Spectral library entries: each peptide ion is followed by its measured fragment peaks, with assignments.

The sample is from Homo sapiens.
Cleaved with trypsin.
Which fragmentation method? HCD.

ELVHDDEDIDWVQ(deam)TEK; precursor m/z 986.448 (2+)
110.07 ... 36 [imm. H]
129.10 ... 13 [y1-H2O+]
147.11 ... 20 [y1+]
159.09 ... 23 [imm. W]
215.14 ... 20 [a2+]
237.13 ... 12 [internal VH]
243.13 ... 34 [b2+]
253.09 ... 20 [internal HD]
258.14 ... 13 [y2-H2O+]
276.16 ... 15 [y2+]
377.20 ... 46 [y3+]
451.27 ... 11 [a4+]
461.25 ... 11 [b4-H2O+]
479.26 ... 25 [b4+]
488.24 ... 17 [y4-H2O+]
506.25 ... 42 [y4+]
576.28 ... 11 [b5-H2O+]
594.29 ... 13 [b5+]
605.32 ... 23 [y5+]
709.32 ... 9 [b6+]
791.40 ... 36 [y6+]
815.36 ... 9
815.85 ... 100 [y13++]
840.30 ... 13
865.38 ... 25 [y14++]
906.42 ... 19 [y7+]
935.38 ... 12 [b8-H2O+]
953.39 ... 17 [b8+]
977.44 ... 72 [precursor-H2O++]
1019.51 ... 15 [y8+]
1066.47 ... 12 [b9+]
1134.54 ... 11 [y9+]
1163.49 ... 18 [b10-H2O+]
1181.50 ... 35 [b10+]
1263.58 ... 10 [y10+]
1367.58 ... 15 [b11+]
1378.61 ... 21 [y11+]
1466.65 ... 12 [b12+]
1493.63 ... 42 [y12+]
1630.69 ... 18 [y13+]
Confidence: 99%